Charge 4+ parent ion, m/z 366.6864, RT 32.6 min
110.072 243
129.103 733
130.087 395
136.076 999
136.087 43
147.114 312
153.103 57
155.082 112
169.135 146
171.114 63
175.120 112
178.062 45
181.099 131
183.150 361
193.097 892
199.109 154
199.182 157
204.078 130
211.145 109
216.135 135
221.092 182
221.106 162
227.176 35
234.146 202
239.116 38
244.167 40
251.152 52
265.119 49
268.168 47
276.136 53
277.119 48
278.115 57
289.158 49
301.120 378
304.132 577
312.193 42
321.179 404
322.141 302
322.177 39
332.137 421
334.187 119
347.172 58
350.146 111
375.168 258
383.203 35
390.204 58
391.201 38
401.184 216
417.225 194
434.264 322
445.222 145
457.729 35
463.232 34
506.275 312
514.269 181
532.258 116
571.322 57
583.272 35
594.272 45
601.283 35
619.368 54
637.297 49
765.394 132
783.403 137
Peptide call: GYTPLMETHLSSK, high
Elemental formula: C64H102N16O21S
Explained intensity: 66%
Backbone bonds with an ion: 7 of 12
Species: Homo sapiens
Measured neutral mass: 1462.716 Da
Assigned peaks:
110.072 243 H immonium
129.103 733 y1-H2O
130.087 395 y1-NH3
136.076 999 Y immonium
136.087 43 none
147.114 312 y1
153.103 57 none
155.082 112 none
169.135 146 none
171.114 63 internal TP-CO
175.120 112 none
178.062 45 none
181.099 131 internal TP-H2O
183.150 361 internal PL-CO
193.097 892 a2
199.109 154 internal TP
199.182 157 none
204.078 130 none
211.145 109 internal PL
216.135 135 y2-H2O
221.092 182 b2
221.106 162 internal TH-H2O
227.176 35 none
234.146 202 y2
239.116 38 internal TH
244.167 40 none
251.152 52 internal HL
265.119 49 internal YT
268.168 47 none
276.136 53 none
277.119 48 none
278.115 57 none
289.158 49 none
301.120 378 none
304.132 577 b3-H2O
312.193 42 internal TPL
321.179 404 y3
322.141 302 b3
322.177 39 none
332.137 421 none
334.187 119 none
347.172 58 none
350.146 111 none
375.168 258 none
383.203 35 none
390.204 58 none
391.201 38 none
401.184 216 b4-H2O
417.225 194 none
434.264 322 y4
445.222 145 none
457.729 35 y8-H2O²⁺
463.232 34 none
506.275 312 none
514.269 181 b5-H2O
532.258 116 none
571.322 57 y5
583.272 35 none
594.272 45 none
601.283 35 none
619.368 54 none
637.297 49 none
765.394 132 none
783.403 137 y7-H2O

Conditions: Organism(s): Homo sapiens. Peptides were generated by digestion with trypsin. MS2 fragmentation method: HCD.